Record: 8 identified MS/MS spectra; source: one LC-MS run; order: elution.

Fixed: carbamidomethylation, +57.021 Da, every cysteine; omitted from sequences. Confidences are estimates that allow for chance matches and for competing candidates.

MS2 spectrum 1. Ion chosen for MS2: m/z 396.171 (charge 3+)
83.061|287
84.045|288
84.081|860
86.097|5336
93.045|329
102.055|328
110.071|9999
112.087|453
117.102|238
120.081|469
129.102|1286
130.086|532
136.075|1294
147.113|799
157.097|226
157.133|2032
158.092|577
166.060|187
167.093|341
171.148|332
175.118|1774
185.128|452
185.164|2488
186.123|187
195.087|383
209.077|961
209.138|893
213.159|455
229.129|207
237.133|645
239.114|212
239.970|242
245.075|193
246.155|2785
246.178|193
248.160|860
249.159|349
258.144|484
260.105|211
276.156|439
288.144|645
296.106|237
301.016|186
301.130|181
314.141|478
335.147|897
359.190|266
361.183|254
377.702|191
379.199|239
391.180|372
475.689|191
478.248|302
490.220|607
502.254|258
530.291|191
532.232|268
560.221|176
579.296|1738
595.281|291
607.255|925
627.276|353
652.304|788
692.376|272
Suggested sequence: HVCYHEDAR
Probability: 0.99
Modifications: only the fixed ones
Ion assignments: 175.118 -> y1, 246.155 -> y2, 361.183 -> y3, 490.220 -> y4, 627.276 -> y5, 314.141 -> y5^2, 475.689 -> y7^2, 237.133 -> b2, 560.221 -> b4, 158.092 -> y1-NH3, 229.129 -> y2-NH3, 209.138 -> a2, 532.232 -> a4, 84.045 -> E-H2O immonium, 102.055 -> E immonium, 110.071 -> H immonium, 112.087 -> R-NH3 immonium, 136.075 -> Y immonium

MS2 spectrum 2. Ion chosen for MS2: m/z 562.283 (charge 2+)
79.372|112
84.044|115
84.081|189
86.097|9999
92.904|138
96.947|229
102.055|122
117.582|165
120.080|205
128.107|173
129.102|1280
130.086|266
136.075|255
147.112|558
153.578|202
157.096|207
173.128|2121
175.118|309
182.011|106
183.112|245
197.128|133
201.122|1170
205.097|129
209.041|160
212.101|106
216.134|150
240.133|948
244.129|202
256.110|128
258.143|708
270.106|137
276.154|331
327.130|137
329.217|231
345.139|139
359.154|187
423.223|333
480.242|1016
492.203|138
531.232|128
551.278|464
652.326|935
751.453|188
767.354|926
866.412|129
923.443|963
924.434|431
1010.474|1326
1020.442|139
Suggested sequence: ISGVDTAGFEK
Probability: 0.99
Modifications: none
Ion assignments: 147.112 -> y1, 276.154 -> y2, 423.223 -> y3, 480.242 -> y4, 551.278 -> y5, 652.326 -> y6, 767.354 -> y7, 866.412 -> y8, 923.443 -> y9, 1010.474 -> y10, 201.122 -> b2, 258.143 -> b3, 129.102 -> y1-H2O, 130.086 -> y1-NH3, 183.112 -> b2-H2O, 240.133 -> b3-H2O, 173.128 -> a2, 157.096 -> int. GV, 205.097 -> int. GF, 244.129 -> int. SGV, 345.139 -> int. DTAG, 359.154 -> int. SGVD, 84.044 -> E-H2O immonium, 84.081 -> K-NH3 immonium, 86.097 -> L/I immonium, 102.055 -> E immonium, 120.080 -> F immonium

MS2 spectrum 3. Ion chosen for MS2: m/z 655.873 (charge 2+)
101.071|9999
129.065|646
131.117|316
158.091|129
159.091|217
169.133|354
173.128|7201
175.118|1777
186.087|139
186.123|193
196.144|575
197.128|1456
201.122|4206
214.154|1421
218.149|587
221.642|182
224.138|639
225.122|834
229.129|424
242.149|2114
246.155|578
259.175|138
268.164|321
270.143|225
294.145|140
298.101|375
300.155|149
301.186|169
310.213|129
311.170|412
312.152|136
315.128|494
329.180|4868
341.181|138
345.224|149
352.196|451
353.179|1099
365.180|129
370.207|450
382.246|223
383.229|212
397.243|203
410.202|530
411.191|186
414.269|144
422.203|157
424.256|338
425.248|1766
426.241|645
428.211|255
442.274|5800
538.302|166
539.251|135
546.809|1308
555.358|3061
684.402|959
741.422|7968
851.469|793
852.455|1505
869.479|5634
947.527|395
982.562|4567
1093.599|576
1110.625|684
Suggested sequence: SLQLQGEIPVAR
Probability: 0.99
Modifications: none
Ion assignments: 175.118 -> y1, 246.155 -> y2, 345.224 -> y3, 555.358 -> y5, 684.402 -> y6, 741.422 -> y7, 982.562 -> y9, 1110.625 -> y10, 201.122 -> b2, 329.180 -> b3, 158.091 -> y1-NH3, 229.129 -> y2-NH3, 425.248 -> y4-NH3, 426.241 -> y8-H2O^2, 1093.599 -> y10-NH3, 546.809 -> y10-H2O^2, 311.170 -> b3-H2O, 312.152 -> b3-NH3, 424.256 -> b4-H2O, 173.128 -> a2, 301.186 -> a3, 169.133 -> int. PV-CO, 186.087 -> int. QG, 197.128 -> int. PV, 214.154 -> int. LQ-CO, 242.149 -> int. LQ, 268.164 -> int. PVA, 300.155 -> int. GEI, 310.213 -> int. IPV, 315.128 -> int. QGE, 370.207 -> int. QLQ, 428.211 -> int. LQGE, 101.071 -> Q immonium

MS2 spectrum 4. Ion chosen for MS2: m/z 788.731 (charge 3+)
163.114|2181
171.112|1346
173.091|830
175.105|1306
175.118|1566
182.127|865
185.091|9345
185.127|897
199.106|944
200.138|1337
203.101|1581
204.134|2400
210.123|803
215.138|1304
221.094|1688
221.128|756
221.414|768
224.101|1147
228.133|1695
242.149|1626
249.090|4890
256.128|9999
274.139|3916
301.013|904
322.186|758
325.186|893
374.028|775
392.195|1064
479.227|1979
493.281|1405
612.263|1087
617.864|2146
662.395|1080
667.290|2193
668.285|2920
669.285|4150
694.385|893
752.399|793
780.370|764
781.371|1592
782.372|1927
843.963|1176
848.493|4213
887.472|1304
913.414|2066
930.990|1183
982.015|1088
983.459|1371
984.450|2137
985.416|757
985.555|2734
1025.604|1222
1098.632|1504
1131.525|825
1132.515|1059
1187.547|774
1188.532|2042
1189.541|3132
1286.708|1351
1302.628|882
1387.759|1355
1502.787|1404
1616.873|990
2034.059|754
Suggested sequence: M[Oxidation]TGPTSSALDTSTLHSVLQVFR
Probability: 0.99
Modifications: oxidation on M1
Ion assignments: 175.118 -> y1, 322.186 -> y2, 662.395 -> y5, 848.493 -> y7, 985.555 -> y8, 493.281 -> y8^2, 1098.632 -> y9, 1286.708 -> y11, 1387.759 -> y12, 694.385 -> y12^2, 1502.787 -> y13, 843.963 -> y15^2, 887.472 -> y16^2, 930.990 -> y17^2, 249.090 -> b2, 185.091 -> b2-CH4SO, 221.094 -> a2, 256.128 -> int. TGP

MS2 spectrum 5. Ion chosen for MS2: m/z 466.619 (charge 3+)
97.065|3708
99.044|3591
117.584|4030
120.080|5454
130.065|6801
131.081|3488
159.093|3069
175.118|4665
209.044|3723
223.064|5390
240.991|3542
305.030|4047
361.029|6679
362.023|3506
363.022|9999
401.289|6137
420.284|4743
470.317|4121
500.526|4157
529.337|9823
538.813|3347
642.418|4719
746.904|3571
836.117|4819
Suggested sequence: SALQVSGLIQLLR
Probability: 0.90
Modifications: none
Ion assignments: 175.118 -> y1, 401.289 -> y3, 529.337 -> y4, 642.418 -> y5, 131.081 -> a2

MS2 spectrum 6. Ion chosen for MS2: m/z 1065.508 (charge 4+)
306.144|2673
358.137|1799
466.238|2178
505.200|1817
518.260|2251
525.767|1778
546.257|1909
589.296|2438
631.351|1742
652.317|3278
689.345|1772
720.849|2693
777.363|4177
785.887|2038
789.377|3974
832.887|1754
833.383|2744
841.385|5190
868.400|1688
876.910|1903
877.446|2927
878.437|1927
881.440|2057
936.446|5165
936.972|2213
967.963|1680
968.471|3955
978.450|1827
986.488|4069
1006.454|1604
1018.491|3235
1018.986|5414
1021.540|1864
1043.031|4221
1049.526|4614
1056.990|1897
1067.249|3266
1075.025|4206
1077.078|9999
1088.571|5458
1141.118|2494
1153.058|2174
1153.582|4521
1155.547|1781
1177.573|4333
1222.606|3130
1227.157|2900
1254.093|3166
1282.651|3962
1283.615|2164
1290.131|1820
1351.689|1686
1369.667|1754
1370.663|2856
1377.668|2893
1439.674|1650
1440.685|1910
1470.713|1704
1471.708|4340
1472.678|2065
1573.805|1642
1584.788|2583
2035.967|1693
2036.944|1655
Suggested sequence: INTHWHFLQFDNQASDGVITGFSYEQSVRPFTM[Oxidation]LEK
Probability: 0.90
Modifications: oxidation on M33
Ion assignments: 881.440 -> y7, 1351.689 -> y11, 967.963 -> y16^2, 2035.967 -> y17, 1018.491 -> y17^2, 1075.025 -> y18^2, 1153.058 -> y20^2, 1254.093 -> y22^2, 466.238 -> b4, 652.317 -> b5, 789.377 -> b6, 936.446 -> b7, 1049.526 -> b8, 1177.573 -> b9, 589.296 -> b9^2, 1439.674 -> b11, 777.363 -> b12^2, 841.385 -> b13^2, 876.910 -> b14^2, 1006.454 -> b17^2, 518.260 -> y4-H2O, 986.488 -> y17-CH4SO^2, 1043.031 -> y18-CH4SO^2, 832.887 -> b13-NH3^2, 868.400 -> b14-NH3^2, 306.144 -> int. TGF, 505.200 -> int. QFDN, 833.383 -> b13-NH3^2 isotope, 1018.986 -> y17^2 isotope, 1440.685 -> b11 isotope

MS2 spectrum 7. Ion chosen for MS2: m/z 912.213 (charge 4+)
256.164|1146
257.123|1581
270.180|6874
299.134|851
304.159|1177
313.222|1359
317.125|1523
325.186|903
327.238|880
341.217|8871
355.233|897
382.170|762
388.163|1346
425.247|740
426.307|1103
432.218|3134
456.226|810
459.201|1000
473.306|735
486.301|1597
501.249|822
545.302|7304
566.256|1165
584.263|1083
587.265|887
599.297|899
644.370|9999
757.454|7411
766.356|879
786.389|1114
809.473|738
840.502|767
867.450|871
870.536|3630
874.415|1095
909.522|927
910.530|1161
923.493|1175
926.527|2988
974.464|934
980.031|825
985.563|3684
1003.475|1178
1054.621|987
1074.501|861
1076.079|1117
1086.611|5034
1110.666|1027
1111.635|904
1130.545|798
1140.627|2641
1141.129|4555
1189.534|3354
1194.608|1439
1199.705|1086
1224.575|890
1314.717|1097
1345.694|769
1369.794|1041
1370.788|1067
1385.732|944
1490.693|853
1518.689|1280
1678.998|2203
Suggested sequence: IAANMAQAWSTIPHVHQFQEADITDLLVLQER
Probability: 0.90
Modifications: none
Ion assignments: 304.159 -> y2, 432.218 -> y3, 545.302 -> y4, 644.370 -> y5, 757.454 -> y6, 870.536 -> y7, 985.563 -> y8, 1086.611 -> y9, 1199.705 -> y10, 1314.717 -> y11, 1194.608 -> y20^2, 256.164 -> b3, 501.249 -> b5, 257.123 -> int. AAN, 317.125 -> int. ANM, 341.217 -> int. VLQ, 388.163 -> int. AANM

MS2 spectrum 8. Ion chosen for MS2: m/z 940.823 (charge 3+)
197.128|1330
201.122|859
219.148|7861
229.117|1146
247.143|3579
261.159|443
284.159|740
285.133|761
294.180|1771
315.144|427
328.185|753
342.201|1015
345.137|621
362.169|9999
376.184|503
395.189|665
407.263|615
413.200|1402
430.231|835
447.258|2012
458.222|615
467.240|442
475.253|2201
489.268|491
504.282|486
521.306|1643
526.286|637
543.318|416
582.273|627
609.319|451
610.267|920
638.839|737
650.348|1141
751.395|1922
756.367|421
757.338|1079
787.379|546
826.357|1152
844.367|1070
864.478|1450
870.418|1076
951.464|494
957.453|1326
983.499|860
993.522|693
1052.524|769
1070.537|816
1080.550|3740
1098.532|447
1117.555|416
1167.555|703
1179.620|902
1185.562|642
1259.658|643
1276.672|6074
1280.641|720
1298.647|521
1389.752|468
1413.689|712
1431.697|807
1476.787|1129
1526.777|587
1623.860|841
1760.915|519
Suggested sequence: FVDLIGTWQHFSIPVSELTENLFK
Probability: 0.99
Modifications: none
Ion assignments: 294.180 -> y2, 407.263 -> y3, 521.306 -> y4, 261.159 -> y4^2, 650.348 -> y5, 751.395 -> y6, 864.478 -> y7, 993.522 -> y8, 1080.550 -> y9, 1179.620 -> y10, 1276.672 -> y11, 638.839 -> y11^2, 1389.752 -> y12, 1476.787 -> y13, 1623.860 -> y14, 1760.915 -> y15, 247.143 -> b2, 362.169 -> b3, 475.253 -> b4, 1431.697 -> b12, 504.282 -> y4-NH3, 1413.689 -> b12-H2O, 1526.777 -> b13-H2O, 219.148 -> a2, 447.258 -> a4, 197.128 -> int. PV, 201.122 -> int. SI, 229.117 -> int. DL, 284.159 -> int. PVS, 285.133 -> int. HF, 315.144 -> int. WQ, 328.185 -> int. VDL, 342.201 -> int. DLI, 345.137 -> int. TEN, 413.200 -> int. PVSE, 458.222 -> int. LTEN, 526.286 -> int. PVSEL

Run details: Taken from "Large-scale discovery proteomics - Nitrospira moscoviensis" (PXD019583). Sample: Nitrospira moscoviensis. Soluble proteins: bead/sonication lysis, TCA precipitation, urea, DTT/IAM, trypsin, high pH RP fractionation (8 fractions). Membranes: French press, ultracentrifugation, DDM solubilisation, LysC/trypsin/chymotrypsin digests, Oasis HLB. Nano-LC DDA on Q Exactive Plus, duplicate injections. Sample conditions: run type: fraction series; strain: M-1; genome: NZ_CP011801.1; material: cells; medium: NOB mineral salts medium with nitrite; setting: membrane bioreactor, steady state; extract: soluble protein fraction, high pH reversed-phase fractionated; fraction: high pH fraction 8. Protease for the digest: trypsin.